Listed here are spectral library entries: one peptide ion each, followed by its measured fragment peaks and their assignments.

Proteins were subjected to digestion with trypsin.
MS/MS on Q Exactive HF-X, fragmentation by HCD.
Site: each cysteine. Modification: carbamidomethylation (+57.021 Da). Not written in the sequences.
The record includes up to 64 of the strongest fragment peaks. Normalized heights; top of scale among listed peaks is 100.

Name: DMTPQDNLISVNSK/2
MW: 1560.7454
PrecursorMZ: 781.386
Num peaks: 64
101.073 5 imm Q
110.073 11
120.082 5
129.104 10 y1-18
136.078 4
147.115 8 y1
166.063 4
171.079 6
171.115 4
175.121 12
181.112 7
192.079 10
198.126 4 PQ-28 internal
209.106 49
219.083 32 a2
226.122 15 PQ internal
234.148 9 y2
247.078 40 b2
253.097 4
283.147 5
302.121 7
306.124 7
311.143 5
324.134 81
331.165 4 y3-17
341.150 9 PQD internal
348.127 14 b3
348.192 18 y3
394.181 17
409.225 13
425.246 4
437.220 38
446.242 19
447.262 7 y4
530.246 5
534.295 39 y5
551.806 5
568.281 8 PQDNL internal
599.318 15 y11-17^2+
605.343 4
607.831 96 y11^2+
647.382 15 y6
649.351 8 y12-18^2+
658.355 15 y12^2+
681.370 6 PQDNLI internal
746.356 9
760.468 4 y7
764.351 13
811.366 7
874.512 8 y8
882.408 5
923.517 5
989.539 18 y9
1005.552 7
1029.476 8
1100.573 5 y10-17
1101.596 11
1117.599 7 y10
1118.630 7
1126.531 100
1197.624 4 y11-17
1214.653 44 y11
1239.618 17
1354.644 26
ID confidence: 0.90